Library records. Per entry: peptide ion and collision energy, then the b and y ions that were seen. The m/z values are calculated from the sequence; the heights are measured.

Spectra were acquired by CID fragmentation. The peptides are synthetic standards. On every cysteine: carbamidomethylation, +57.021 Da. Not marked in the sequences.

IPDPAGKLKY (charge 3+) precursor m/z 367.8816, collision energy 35
1. (326.171 : 6) b3
2. (388.737 : 18) y7++
3. (446.250 : 7) y8++
4. (494.777 : 100) y9++
5. (776.466 : 3) y7

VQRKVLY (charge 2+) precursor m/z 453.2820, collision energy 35
1. (182.081 : 13) y1
2. (228.134 : 5) b2
3. (261.668 : 8) y4++
4. (295.165 : 24) y2
5. (306.203 : 7) b5++
6. (339.719 : 6) y5++
7. (362.745 : 100) b6++
8. (384.235 : 4) b3
9. (394.234 : 5) y3
10. (403.748 : 12) y6++
11. (512.330 : 15) b4
12. (522.329 : 3) y4
13. (611.399 : 43) b5
14. (678.430 : 9) y5
15. (724.483 : 18) b6
16. (806.488 : 2) y6

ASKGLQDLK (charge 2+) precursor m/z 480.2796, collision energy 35
1. (147.113 : 5) y1
2. (159.076 : 1) b2
3. (260.197 : 75) y2
4. (287.171 : 3) b3
5. (344.193 : 2) b4
6. (375.224 : 5) y3
7. (401.245 : 38) y7++
8. (444.761 : 25) y8++
9. (457.277 : 5) b5
10. (503.282 : 6) y4
11. (585.336 : 4) b6
12. (616.366 : 7) y5
13. (673.388 : 76) y6
14. (700.362 : 100) b7
15. (801.483 : 8) y7
16. (813.446 : 11) b8